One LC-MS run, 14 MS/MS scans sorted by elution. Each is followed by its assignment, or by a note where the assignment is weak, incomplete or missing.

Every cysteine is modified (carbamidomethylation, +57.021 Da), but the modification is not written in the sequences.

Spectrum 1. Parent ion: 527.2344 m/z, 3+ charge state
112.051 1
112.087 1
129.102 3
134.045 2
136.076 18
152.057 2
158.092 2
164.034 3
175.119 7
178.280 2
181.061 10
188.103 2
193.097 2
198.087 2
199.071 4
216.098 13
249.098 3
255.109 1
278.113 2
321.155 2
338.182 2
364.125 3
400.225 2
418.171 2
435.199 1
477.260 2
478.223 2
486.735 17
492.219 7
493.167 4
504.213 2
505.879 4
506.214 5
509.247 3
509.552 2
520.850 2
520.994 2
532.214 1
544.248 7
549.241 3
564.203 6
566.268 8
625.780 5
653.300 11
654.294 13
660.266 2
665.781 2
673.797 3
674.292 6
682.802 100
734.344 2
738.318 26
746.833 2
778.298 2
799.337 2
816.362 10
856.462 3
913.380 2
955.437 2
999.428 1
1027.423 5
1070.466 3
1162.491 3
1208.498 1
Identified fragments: y1 +R at 175.119 | y2 +Y at 338.182 | y4 +GN at 509.247 | y5 +G at 566.268 | y6 +S at 653.300 | y7 +Y at 816.362 | y8(2+) +R at 486.735 | y9(2+) +D at 544.248 | y10(2+) +Y at 625.780 | y11(2+) +G at 654.294 | y12(2+) +G at 682.802 | y13(2+) +Q at 746.833 | b2 +SQ at 216.098 | y1-NH3 at 158.092 | y2-NH3 at 321.155 | y3-NH3 at 435.199 | y4-NH3 at 492.219 | y5-NH3 at 549.241 | y7-NH3 at 799.337 | y8-NH3 at 955.437 | y8-NH3(2+) at 478.223 | y9-NH3 at 1070.466 | y12-H2O(2+) at 673.797 | y12-NH3(2+) at 674.292 | y13-NH3(2+) at 738.318 | b2-H2O at 198.087 | b2-NH3 at 199.071 | b3-H2O at 255.109 | a2 at 188.103 | internal-NY at 278.113 | imm. R-NH3 at 112.087 | imm. Y at 136.076
What it could be:
1) SQGGYDRYSGGNYR (prob. 99%)
Elemental formula: C66H94N22O24
Taxon: Mus musculus

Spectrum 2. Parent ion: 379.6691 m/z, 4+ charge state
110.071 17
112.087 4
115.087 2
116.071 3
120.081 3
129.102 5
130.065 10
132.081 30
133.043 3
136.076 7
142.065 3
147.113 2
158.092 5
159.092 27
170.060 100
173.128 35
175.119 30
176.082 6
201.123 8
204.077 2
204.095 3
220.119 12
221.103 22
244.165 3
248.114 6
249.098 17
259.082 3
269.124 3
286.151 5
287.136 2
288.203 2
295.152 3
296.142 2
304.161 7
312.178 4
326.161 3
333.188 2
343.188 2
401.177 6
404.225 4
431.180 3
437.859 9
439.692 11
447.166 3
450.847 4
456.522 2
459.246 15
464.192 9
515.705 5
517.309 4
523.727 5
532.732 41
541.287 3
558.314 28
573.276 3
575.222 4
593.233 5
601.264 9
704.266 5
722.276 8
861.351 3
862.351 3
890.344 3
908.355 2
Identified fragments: y1 +R at 175.119 | y2 +E at 304.161 | y3 +C at 464.192 | y4 +E at 593.233 | y5 +E at 722.276 | y6(2+) +R at 439.692 | y7(2+) +W at 532.732 | y8(2+) +H at 601.264 | y8(3+) at 401.177 | y1-NH3 at 158.092 | y2-H2O at 286.151 | y2-NH3 at 287.136 | y3-NH3 at 447.166 | y4-H2O at 575.222 | y5-H2O at 704.266 | y6-NH3 at 861.351 | y6-NH3(2+) at 431.180 | y7-H2O(2+) at 523.727 | imm. H at 110.071 | imm. R-NH3 at 112.087 | imm. C(cam) at 133.043 | imm. W at 159.092
What it could be:
1) WQHWREECER (prob. 99%)
Elemental formula: C65H90N22O19S
Taxon: Mus musculus

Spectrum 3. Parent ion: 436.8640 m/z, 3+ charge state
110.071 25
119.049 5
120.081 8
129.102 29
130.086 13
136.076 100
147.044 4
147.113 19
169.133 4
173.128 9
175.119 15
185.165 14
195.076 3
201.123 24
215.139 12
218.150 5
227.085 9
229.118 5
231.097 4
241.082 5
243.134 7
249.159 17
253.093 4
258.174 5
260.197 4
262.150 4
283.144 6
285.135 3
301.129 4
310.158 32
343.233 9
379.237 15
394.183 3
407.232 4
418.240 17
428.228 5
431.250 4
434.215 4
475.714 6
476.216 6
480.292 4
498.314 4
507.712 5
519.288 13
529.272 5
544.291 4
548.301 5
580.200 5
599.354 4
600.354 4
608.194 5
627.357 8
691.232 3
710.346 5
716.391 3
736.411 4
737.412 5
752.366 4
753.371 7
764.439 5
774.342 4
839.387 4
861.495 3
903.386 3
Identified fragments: y1 +K at 147.113 | y2 +I at 260.197 | y3 +M[Oxidation] at 407.232 | y4 +H at 544.291 | y6 +DD at 774.342 | y7 +E at 903.386 | y1-H2O at 129.102 | y1-NH3 at 130.086 | y3-CH4SO at 343.233 | y4-CH4SO at 480.292 | y6-CH4SO at 710.346 | y7-CH4SO at 839.387 | y8-H2O(2+) at 507.712 | a2 at 249.159 | imm. H at 110.071 | imm. Y at 136.076
What it could be:
1) YLEEDDHM[Oxidation]IK (prob. 99%)
Elemental formula: C56H85N13O21S
Taxon: Mus musculus

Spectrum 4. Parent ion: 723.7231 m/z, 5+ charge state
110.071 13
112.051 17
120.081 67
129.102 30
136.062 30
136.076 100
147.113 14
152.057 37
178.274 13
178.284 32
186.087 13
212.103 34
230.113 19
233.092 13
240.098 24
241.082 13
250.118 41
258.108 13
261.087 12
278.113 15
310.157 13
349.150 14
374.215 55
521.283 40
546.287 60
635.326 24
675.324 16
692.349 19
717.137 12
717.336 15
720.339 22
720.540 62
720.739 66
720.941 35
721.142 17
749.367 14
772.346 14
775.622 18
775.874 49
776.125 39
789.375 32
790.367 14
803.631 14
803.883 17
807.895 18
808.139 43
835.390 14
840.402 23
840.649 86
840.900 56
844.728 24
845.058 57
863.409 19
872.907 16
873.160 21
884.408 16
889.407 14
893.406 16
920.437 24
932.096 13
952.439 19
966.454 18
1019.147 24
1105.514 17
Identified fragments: y1 +K at 147.113 | y5 at 546.287 | y6 +E at 675.324 | y7 +N at 789.375 | y8 +Y at 952.439 | b2 +NY at 278.113 | y1-H2O at 129.102 | y7-NH3 at 772.346 | b2-NH3 at 261.087 | a2 at 250.118 | imm. H at 110.071 | imm. Y at 136.076
What it could be:
1) NYEYCRLDGQTPHDERQDSINAYNEPNSTK (prob. 60%)
2) other (prob. 40%)

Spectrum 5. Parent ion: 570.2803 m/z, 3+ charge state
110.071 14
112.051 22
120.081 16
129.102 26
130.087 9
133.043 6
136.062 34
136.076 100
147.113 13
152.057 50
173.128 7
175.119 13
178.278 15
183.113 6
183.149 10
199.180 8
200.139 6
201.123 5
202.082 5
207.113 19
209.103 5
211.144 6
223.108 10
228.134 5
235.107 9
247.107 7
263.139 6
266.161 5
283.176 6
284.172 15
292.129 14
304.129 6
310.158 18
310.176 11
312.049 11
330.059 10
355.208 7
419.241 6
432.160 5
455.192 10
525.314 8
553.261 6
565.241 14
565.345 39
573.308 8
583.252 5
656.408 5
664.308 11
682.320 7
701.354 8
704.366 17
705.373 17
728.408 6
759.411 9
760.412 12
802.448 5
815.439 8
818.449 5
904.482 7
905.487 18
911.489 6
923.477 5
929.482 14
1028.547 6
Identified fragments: y1 +K at 147.113 | y7 at 802.448 | y1-H2O at 129.102 | y1-NH3 at 130.087 | a2 at 199.180 | imm. C(cam) at 133.043
What it could be:
1) ILCCISCNSNIQVK (prob. 60%)
2) other (prob. 40%)

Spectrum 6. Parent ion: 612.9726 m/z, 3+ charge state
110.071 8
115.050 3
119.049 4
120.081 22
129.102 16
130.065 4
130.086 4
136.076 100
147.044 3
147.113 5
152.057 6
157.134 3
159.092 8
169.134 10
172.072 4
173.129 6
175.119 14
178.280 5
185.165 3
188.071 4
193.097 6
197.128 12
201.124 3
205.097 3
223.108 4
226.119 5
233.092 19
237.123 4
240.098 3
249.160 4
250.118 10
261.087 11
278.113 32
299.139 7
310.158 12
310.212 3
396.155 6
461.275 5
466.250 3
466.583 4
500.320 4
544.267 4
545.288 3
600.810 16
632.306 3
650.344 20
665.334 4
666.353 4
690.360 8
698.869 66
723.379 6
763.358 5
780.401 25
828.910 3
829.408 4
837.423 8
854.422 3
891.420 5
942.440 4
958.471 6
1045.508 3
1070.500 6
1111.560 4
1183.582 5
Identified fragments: y1 +R at 175.119 | y8(2+) at 544.267 | y9(2+) +I at 600.810 | y10(2+) +V at 650.344 | y11(2+) +P at 698.869 | y11(3+) at 466.250 | y12(2+) +Y at 780.401 | y13(2+) +N at 837.423 | b2 +YN at 278.113 | y5-NH3 at 665.334 | y7-NH3 at 942.440 | y8-NH3 at 1070.500 | y9-NH3 at 1183.582 | y11-NH3(2+) at 690.360 | y13-NH3(2+) at 828.910 | b2-NH3 at 261.087 | a2 at 250.118 | internal-PV-CO at 169.134 | internal-PV at 197.128 | internal-PVI at 310.212 | imm. Y at 136.076 | y11(3+) M+1 at 466.583 | y13-NH3(2+) M+1 at 829.408
What it could be:
1) YNYPVIQNYYTSRR (prob. 99%)
Elemental formula: C84H121N23O24
Taxon: Mus musculus

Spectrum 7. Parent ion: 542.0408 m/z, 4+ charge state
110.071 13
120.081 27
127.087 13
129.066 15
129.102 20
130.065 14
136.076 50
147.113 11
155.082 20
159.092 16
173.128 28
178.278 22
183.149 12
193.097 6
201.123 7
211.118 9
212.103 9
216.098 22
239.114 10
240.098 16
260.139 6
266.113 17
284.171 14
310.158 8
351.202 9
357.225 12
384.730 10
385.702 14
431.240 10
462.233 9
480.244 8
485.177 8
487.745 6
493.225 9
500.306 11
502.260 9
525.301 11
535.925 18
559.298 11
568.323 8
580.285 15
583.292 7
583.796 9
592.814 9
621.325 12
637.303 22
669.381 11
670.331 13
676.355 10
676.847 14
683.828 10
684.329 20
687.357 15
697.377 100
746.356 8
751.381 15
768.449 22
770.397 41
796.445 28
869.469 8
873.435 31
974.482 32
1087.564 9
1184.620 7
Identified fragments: y1 +K at 147.113 | y2 +H at 284.171 | y3 +F at 431.240 | y4 +Q at 559.298 | y5 +Q at 687.357 | y6 +W at 873.435 | y7 +T at 974.482 | y7(2+) at 487.745 | y8 +L at 1087.564 | y9 +P at 1184.620 | y9(2+) at 592.814 | y10(2+) +G at 621.325 | b2 +TV at 201.123 | b3 +R at 357.225 | b6 +PWG at 697.377 | b7 +V at 796.445 | y1-H2O at 129.102 | y5-NH3 at 670.331 | y11-H2O(2+) at 676.355 | a2 at 173.128 | a6 at 669.381 | a7 at 768.449 | internal-GP-CO at 127.087 | internal-GP at 155.082 | imm. H at 110.071 | imm. F at 120.081 | imm. W at 159.092
What it could be:
1) TVRPWGVQGPLTWQQFHK (prob. 99%)
Elemental formula: C102H149N29O24
Taxon: Mus musculus

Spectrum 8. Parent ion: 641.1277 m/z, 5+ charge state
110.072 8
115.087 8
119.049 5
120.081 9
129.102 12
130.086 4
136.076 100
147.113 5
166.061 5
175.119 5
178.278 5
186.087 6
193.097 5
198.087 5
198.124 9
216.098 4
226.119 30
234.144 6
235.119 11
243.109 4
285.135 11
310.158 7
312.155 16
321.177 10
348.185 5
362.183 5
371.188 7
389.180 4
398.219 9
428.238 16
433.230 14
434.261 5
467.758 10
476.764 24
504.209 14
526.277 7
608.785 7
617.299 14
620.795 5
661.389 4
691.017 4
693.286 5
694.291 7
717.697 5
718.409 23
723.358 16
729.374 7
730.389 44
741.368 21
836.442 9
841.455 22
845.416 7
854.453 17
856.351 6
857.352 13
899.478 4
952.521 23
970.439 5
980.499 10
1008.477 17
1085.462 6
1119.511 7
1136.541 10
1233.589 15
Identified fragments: y1 +K at 147.113 | y2 +S at 234.144 | y3 +S at 321.177 | y4 +L at 434.261 | y7 +GGL at 661.389 | y8 +G at 718.409 | y9(2+) +H at 428.238 | y10 +P at 952.521 | y10(2+) at 476.764 | y16(2+) at 841.455 | y18(2+) +YD at 980.499 | b2 +FH at 285.135 | b3 +L at 398.219 | b4 +Q at 526.277 | b6 +NT at 741.368 | b6(2+) at 371.188 | b7 +L at 854.453 | y1-H2O at 129.102 | y1-NH3 at 130.086 | y10-H2O(2+) at 467.758 | b6-H2O at 723.358 | b6-H2O(2+) at 362.183 | b7-H2O at 836.442 | internal-NT-H2O at 198.087 | internal-PQ-CO at 198.124 | internal-NT at 216.098 | internal-PQ at 226.119 | internal-PH at 235.119 | internal-QN at 243.109 | internal-DPV at 312.155 | internal-YPQ at 389.180 | internal-PQYD at 504.209 | internal-PVYRVD at 730.389 | imm. H at 110.072 | imm. F at 120.081 | imm. Y at 136.076
What it could be:
1) FHLQNTLYPQYDPVYRVDPHGGGLLSSK (prob. 99%)
Elemental formula: C147H217N39O42
Taxon: Mus musculus

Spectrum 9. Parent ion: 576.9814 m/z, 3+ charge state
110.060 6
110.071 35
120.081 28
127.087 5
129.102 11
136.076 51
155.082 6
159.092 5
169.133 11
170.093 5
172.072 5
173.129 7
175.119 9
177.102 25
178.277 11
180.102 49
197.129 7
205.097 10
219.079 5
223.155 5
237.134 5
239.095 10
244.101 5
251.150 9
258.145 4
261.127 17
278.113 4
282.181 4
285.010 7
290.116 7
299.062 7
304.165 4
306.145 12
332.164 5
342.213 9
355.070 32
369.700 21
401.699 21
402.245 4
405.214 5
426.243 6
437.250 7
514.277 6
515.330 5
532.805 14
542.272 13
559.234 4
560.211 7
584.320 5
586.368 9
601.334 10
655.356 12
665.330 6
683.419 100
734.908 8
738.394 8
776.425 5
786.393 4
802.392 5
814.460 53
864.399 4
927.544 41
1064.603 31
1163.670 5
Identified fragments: y1 +R at 175.119 | y3 +VQ at 402.245 | y4 +L at 515.330 | y5 +A at 586.368 | y6 +P at 683.419 | y6(2+) at 342.213 | y7 +M at 814.460 | y8 +L at 927.544 | y9 +H at 1064.603 | y9(2+) at 532.805 | y10 +V at 1163.670 | y13(2+) +AAY at 734.908 | b2 +LM[Oxidation] at 261.127 | b3 +A at 332.164 | b6 +AYV at 665.330 | b7 +H at 802.392 | b7(2+) at 401.699 | b2-CH4SO at 197.129 | b6-CH4SO at 601.334 | b7-CH4SO at 738.394 | a3 at 304.165 | internal-M[Oxidation]A at 219.079 | internal-HL-CO at 223.155 | internal-VH at 237.134 | internal-HL at 251.150 | internal-PAL at 282.181 | internal-M[Oxidation]AA at 290.116 | internal-AAY at 306.145 | internal-AAYV at 405.214 | imm. H at 110.071 | imm. Y at 136.076
What it could be:
1) LM[Oxidation]AAYVHLMPALVQR (prob. 99%)
Elemental formula: C78H129N21O19S2

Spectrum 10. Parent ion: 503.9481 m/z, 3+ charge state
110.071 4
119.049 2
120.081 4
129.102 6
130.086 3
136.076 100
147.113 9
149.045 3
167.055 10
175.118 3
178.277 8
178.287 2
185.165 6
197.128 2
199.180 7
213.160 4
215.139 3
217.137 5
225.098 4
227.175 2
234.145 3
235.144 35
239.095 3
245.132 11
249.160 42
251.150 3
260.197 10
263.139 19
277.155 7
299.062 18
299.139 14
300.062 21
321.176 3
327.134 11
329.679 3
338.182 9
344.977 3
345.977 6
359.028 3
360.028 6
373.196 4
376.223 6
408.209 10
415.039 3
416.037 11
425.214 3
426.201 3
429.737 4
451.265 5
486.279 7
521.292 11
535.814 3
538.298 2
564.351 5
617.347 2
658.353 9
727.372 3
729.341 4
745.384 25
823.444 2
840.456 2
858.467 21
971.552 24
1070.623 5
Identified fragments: y1 +K at 147.113 | y2 +S at 234.145 | y3 +S at 321.176 | y4 +S at 408.209 | y5 +L at 521.292 | y6 +H at 658.353 | y6(2+) at 329.679 | y7 +S at 745.384 | y7(2+) at 373.196 | y8 +L at 858.467 | y8(2+) at 429.737 | y9 +L at 971.552 | y9(2+) at 486.279 | y10 +V at 1070.623 | y10(2+) at 535.814 | y11(2+) +Y at 617.347 | b2 +LY at 277.155 | y1-H2O at 129.102 | y1-NH3 at 130.086 | y7-H2O at 727.372 | y8-H2O at 840.456 | a2 at 249.160 | internal-VL-CO at 185.165 | internal-LL-CO at 199.180 | internal-VL at 213.160 | internal-SH at 225.098 | internal-LL at 227.175 | internal-YV-CO at 235.144 | internal-HL at 251.150 | internal-YV at 263.139 | internal-YY-CO at 299.139 | internal-YY at 327.134 | internal-LSH at 338.182 | internal-YVL at 376.223 | internal-SHLS at 425.214 | internal-YYV at 426.201 | internal-LLSH at 451.265 | imm. H at 110.071 | imm. Y at 136.076
What it could be:
1) LYYVLLSHLSSSK (prob. 99%)
Elemental formula: C71H112N16O20
Taxon: Mus musculus

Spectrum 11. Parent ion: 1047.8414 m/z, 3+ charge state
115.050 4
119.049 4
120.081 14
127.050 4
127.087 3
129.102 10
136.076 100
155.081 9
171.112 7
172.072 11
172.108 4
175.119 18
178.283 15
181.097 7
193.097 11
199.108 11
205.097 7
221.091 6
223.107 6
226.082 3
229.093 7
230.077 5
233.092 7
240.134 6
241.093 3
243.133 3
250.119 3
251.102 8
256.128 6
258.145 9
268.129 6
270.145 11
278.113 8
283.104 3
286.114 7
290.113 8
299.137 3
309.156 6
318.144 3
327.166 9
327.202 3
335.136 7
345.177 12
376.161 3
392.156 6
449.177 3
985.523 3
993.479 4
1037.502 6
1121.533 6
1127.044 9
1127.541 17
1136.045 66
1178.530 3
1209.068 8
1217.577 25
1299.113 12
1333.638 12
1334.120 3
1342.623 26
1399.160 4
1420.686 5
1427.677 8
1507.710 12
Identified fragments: y1 +R at 175.119 | y19(2+) at 993.479 | y22(2+) +PTS at 1136.045 | y23(2+) +Y at 1217.577 | y24(2+) +Y at 1299.113 | y25(2+) +S at 1342.623 | y26(2+) +L at 1399.160 | y27(2+) +G at 1427.677 | b4 at 345.177 | y8-NH3 at 985.523 | y12-NH3 at 1333.638 | y13-NH3 at 1420.686 | y14-NH3 at 1507.710 | y22-H2O(2+) at 1127.044 | y22-NH3(2+) at 1127.541 | y23-NH3(2+) at 1209.068 | y25-NH3(2+) at 1334.120 | b3-H2O at 270.145 | b4-H2O at 327.166 | internal-LG at 171.112 | internal-PT-H2O at 181.097 | internal-PT at 199.108 | internal-SY-CO at 223.107 | internal-SY-H2O at 233.092 | internal-SLG-H2O at 240.134 | internal-SY at 251.102 | internal-SLG at 258.145 | imm. Y at 136.076
What it could be:
1) SSLGLSYYPTSSTSSVSSSSSSPSSWLTRR (prob. 90%)
Elemental formula: C133H209N37O51
Taxon: Mus musculus

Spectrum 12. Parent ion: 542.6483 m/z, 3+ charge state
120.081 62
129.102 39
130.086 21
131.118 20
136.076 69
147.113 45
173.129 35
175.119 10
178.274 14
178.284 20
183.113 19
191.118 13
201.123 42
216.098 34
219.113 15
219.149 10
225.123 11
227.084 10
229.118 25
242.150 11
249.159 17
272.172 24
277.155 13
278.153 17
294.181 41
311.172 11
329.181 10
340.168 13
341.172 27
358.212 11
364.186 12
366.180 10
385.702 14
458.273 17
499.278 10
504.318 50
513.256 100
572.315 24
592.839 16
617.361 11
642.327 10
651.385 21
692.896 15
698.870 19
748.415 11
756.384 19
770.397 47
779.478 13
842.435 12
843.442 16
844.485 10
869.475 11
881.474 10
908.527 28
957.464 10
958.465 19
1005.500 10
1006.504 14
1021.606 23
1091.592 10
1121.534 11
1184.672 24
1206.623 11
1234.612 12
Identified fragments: y1 +K at 147.113 | y2 +F at 294.181 | y4 +PI at 504.318 | y5 +F at 651.385 | y6 +K at 779.478 | y7 +E at 908.527 | y8 +L at 1021.606 | y9 +Y at 1184.672 | y9(2+) at 592.839 | y11(2+) +SI at 692.896 | b2 +IQ at 242.150 | b3 +S at 329.181 | y1-H2O at 129.102 | y1-NH3 at 130.086 | y2-NH3 at 277.155 | y12-NH3(2+) at 748.415 | b2-NH3 at 225.123 | b3-H2O at 311.172 | internal-FPI at 358.212 | internal-SIY at 364.186 | imm. F at 120.081 | imm. Y at 136.076
What it could be:
1) IQSIYLEKFPIFK (prob. 99%)
Elemental formula: C81H124N16O19
Taxon: Mus musculus

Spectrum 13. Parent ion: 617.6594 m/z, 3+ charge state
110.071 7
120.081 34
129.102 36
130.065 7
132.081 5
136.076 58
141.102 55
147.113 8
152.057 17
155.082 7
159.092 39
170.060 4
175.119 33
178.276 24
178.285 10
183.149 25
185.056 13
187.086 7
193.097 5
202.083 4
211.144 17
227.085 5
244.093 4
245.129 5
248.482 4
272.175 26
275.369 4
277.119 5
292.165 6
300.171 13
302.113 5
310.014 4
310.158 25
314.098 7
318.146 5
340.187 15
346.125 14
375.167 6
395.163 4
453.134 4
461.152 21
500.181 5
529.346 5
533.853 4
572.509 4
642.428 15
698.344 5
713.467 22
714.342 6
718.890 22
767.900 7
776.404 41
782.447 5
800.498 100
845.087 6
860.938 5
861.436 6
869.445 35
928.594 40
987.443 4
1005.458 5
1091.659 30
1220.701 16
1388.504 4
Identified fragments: y1 +R at 175.119 | y4 +QLL at 529.346 | y5 +L at 642.428 | y6 +A at 713.467 | y7 +S at 800.498 | y8 +K at 928.594 | y9 +Y at 1091.659 | y10 +E at 1220.701 | y12(2+) +SE at 718.890 | y13(2+) +D at 776.404 | y14(2+) +W at 869.445 | b2 +IW at 300.171 | y14-NH3(2+) at 860.938 | a2 at 272.175 | internal-YK at 292.165 | internal-WD at 302.113 | internal-SEE at 346.125 | internal-DSEE at 461.152 | imm. Y at 136.076 | imm. W at 159.092 | y14-NH3(2+) M+1 at 861.436
What it could be:
1) IWDSEEYKSALQLLR (prob. 99%)
Elemental formula: C84H131N21O26
Taxon: Mus musculus

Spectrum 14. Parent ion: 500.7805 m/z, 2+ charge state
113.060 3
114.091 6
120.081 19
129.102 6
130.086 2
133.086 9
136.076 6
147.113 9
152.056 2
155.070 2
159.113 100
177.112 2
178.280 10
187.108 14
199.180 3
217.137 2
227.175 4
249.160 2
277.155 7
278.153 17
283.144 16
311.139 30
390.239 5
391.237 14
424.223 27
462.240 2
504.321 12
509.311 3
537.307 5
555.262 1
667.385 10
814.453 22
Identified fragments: y1 +K at 147.113 | y2 +M at 278.153 | y3 +L at 391.237 | y4 +L at 504.321 | y5 +Y at 667.385 | y6 +F at 814.453 | b2 +SV at 187.108 | y1-H2O at 129.102 | y1-NH3 at 130.086 | a2 at 159.113 | internal-LL-CO at 199.180 | internal-LL at 227.175 | internal-YL-CO at 249.160 | internal-YL at 277.155 | internal-FY-CO at 283.144 | internal-FY at 311.139 | internal-YLL at 390.239 | internal-FYL at 424.223 | internal-FYLL at 537.307 | imm. F at 120.081 | imm. Y at 136.076
What it could be:
1) SVFYLLMK (prob. 99%)
Elemental formula: C49H77N9O11S
Taxon: Mus musculus

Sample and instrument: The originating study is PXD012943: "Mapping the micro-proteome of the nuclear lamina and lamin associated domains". The sample was obtained from Mus musculus. Proximity labelling (BioID with BioSITe peptide enrichment) in mouse fibroblasts maps proteins at the nuclear lamina and lamin-associated domains (LADs). Cells expressing BirA-m6A-tracer with DD-Dam-LMNB1 were grown with or without shield-1 ligand, and compared with LAP2β-BioID and BirA-m6A-tracer-only controls. Nuclei isolated, lysed in urea, trypsin digested, biotinylated peptides enriched with anti-biotin antibody (BioSITe), C18 desalted; nanoLC-MS/MS on Orbitrap Fusion Lumos, 95 min gradient, HCD. The peptides come from proteins digested with trypsin. Which fragmentation method? HCD.